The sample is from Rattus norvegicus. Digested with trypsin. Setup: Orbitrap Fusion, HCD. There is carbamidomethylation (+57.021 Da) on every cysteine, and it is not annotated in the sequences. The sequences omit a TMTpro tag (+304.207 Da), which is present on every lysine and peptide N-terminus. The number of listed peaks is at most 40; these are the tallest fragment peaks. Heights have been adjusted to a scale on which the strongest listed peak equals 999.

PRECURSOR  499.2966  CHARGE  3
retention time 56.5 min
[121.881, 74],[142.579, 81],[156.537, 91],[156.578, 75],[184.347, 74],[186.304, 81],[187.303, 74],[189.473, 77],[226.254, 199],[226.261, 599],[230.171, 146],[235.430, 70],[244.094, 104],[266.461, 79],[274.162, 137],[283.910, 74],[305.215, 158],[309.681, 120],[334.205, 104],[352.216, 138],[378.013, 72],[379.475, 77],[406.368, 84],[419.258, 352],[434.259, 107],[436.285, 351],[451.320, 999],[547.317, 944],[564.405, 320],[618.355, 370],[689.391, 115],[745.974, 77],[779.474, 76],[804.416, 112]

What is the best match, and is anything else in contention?
#1 NQAADQIK [99%]

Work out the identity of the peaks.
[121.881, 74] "n/a",[142.579, 81] "n/a",[156.537, 91] "n/a",[156.578, 75] "n/a",[184.347, 74] "n/a",[186.304, 81] "n/a",[187.303, 74] "n/a",[189.473, 77] "n/a",[226.254, 199] "n/a",[226.261, 599] "n/a",[230.171, 146] "n/a",[235.430, 70] "n/a",[244.094, 104] "DQ internal",[266.461, 79] "n/a",[274.162, 137] "n/a",[283.910, 74] "n/a",[305.215, 158] "intact tag",[309.681, 120] "n/a",[334.205, 104] "n/a",[352.216, 138] "n/a",[378.013, 72] "n/a",[379.475, 77] "n/a",[406.368, 84] "n/a",[419.258, 352] "b1",[434.259, 107] "n/a",[436.285, 351] "n/a",[451.320, 999] "y1",[547.317, 944] "b2",[564.405, 320] "y2",[618.355, 370] "b3",[689.391, 115] "b4",[745.974, 77] "n/a",[779.474, 76] "n/a",[804.416, 112] "b5"

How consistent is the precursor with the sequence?
Error in ppm: +1.9 (calculated m/z 499.2957).

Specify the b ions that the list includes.
b1, b2, b3, b4 and b5.